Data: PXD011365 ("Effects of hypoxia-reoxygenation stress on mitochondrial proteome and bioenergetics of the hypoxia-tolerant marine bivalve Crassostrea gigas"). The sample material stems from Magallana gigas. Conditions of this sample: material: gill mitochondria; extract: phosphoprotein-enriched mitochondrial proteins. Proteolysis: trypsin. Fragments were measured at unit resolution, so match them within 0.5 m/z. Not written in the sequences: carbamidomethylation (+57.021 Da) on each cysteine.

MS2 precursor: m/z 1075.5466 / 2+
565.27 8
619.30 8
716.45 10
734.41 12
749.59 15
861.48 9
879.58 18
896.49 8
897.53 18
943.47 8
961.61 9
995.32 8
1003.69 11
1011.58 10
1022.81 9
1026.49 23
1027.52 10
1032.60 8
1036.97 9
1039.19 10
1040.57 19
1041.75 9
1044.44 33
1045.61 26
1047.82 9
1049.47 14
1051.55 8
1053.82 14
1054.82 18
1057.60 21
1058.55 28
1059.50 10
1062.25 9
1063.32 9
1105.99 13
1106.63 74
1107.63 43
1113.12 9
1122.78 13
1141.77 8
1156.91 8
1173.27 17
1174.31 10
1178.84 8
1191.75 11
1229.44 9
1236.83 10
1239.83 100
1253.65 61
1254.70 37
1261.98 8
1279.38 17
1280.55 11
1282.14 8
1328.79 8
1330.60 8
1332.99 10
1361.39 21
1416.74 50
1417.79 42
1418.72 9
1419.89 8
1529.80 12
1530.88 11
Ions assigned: 565.27 = y4, 896.49 = y7, 1106.63 = y9, 1253.65 = y10, 1416.74 = y11, 1529.80 = y12, 734.41 = b7, 897.53 = b8, 1044.44 = b9, 716.45 = b7-H2O, 1026.49 = b9-H2O, 1027.52 = b9-H2O+i, 1045.61 = b9+i, 1107.63 = y9+i, 1417.79 = y11+i, 1530.88 = y12+i
Best match: DVTFSAIYFPLFAIFNER (0.90)
Monoisotopic mass: 2149.0884 Da
Precursor mass error: -4.5 ppm
Matched intensity: 40%
Backbone bonds with an ion: 6 of 17
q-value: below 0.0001
Observed mass: 2149.079 Da
Residues whose order the peaks leave open: D1-A6, P10-L11, F12-I14, F15-R18